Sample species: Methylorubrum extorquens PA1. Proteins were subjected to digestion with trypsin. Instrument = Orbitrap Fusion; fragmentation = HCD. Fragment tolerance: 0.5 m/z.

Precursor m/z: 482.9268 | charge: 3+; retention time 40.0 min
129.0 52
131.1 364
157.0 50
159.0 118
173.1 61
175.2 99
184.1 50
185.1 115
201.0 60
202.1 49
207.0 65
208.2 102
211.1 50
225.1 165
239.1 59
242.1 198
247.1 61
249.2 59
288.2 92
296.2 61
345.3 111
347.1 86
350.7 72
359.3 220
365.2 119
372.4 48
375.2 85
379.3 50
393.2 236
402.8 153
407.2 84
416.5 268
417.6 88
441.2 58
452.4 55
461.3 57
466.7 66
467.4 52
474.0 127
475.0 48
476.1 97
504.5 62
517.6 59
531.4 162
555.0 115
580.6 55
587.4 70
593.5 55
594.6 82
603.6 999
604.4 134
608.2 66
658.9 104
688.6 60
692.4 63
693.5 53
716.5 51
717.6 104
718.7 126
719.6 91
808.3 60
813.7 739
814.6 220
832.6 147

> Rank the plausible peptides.
LQPGTHPEIEIGR (99%)

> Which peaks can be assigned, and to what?
175.2 -> y1; 225.1 -> b2-17; 242.1 -> b2; 345.3 -> y3; 379.3 -> b4-17; 402.8 -> y11^3+; 407.2 -> y7^2+; 476.1 -> y8^2+; 555.0 -> y10^2+; 587.4 -> y5; 603.6 -> y11^2+; 716.5 -> y6; 813.7 -> y7; 814.6 -> y7 isotope

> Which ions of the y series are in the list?
y1, y3, y5, y6, y7, y8, y10 and y11.